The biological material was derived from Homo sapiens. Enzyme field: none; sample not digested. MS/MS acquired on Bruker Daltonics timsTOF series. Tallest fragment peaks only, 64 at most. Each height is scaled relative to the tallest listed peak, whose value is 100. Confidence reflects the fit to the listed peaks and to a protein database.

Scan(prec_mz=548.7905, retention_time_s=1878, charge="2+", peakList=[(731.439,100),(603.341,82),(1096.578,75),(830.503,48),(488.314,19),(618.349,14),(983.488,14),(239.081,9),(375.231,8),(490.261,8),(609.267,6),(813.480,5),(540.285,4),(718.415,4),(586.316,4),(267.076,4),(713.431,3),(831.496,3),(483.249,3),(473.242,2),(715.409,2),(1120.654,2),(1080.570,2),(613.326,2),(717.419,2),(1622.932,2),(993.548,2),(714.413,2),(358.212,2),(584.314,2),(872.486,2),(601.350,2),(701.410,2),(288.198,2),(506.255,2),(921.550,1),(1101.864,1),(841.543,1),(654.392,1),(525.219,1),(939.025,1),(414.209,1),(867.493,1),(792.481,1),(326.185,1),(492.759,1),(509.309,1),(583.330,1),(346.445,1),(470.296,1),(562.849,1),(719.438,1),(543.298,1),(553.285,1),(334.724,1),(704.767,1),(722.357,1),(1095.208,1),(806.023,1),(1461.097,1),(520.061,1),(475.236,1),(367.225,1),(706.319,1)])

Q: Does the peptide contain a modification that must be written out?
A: No, there is none to report.

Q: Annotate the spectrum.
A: y2+ at 288.198, y3+ at 375.231, y4+ at 488.314, y5+ at 603.341, y6+ at 731.439, y7+ at 830.503, y8+ at 993.548, b2+ at 267.076, b5+ at 609.267, b6+ at 722.357, b8++ at 483.249, y3-NH3+ at 358.212, y4-H2O+ at 470.296, y5-NH3+ at 586.316, y6-H2O+ at 713.431, y6-NH3+ at 714.413, y7-NH3+ at 813.480, a2+ at 239.081, parent-NH3++ at 540.285, parent+ at 1096.578, int YVKD at 506.255, y7+ isotope at 831.496

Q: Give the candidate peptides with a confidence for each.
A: CYVKDLSRL
Assignment confidence: 99%

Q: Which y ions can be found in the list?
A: y2, y3, y4, y5, y6, y7 and y8.